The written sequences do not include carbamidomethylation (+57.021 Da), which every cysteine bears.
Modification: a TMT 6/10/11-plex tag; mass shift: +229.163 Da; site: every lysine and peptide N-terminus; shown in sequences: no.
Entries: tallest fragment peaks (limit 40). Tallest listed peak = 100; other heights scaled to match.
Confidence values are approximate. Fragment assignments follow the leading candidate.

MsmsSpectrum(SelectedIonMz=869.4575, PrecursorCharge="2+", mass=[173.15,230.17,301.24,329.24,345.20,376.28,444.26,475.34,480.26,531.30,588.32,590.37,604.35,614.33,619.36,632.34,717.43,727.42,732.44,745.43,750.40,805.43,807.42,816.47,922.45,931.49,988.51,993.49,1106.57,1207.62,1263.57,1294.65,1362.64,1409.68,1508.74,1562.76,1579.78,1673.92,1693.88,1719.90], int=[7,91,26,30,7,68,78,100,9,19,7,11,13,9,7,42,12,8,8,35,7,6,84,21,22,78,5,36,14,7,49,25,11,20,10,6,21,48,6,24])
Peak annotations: 230.17 = cleaved tag, 301.24 = a(1), 329.24 = b(1), 376.28 = y(1), 444.26 = b(2), 475.34 = y(2), 531.30 = b(3), 590.37 = y(3), 604.35 = a(4), 614.33 = b(4)-H2O, 632.34 = b(4), 717.43 = a(5), 727.42 = b(5)-H2O, 745.43 = b(5), 750.40 = y(4), 807.42 = y(5), 816.47 = b(6), 922.45 = y(6), 931.49 = b(7), 988.51 = b(8), 993.49 = y(7), 1106.57 = y(8), 1207.62 = y(9), 1263.57 = b(10), 1294.65 = y(10), 1362.64 = b(11), 1409.68 = y(11)
ID: VDSTIADGCDVK
Match confidence: 99%
Mods: only the fixed ones | Precursor error: -0.9 ppm | Explained intensity: 85% | Bond coverage: 11 of 11 | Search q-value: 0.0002 | Order taken from the database: none

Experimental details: Species: Staphylococcus aureus. Digestion was done with trypsin. Source instrument: Q Exactive.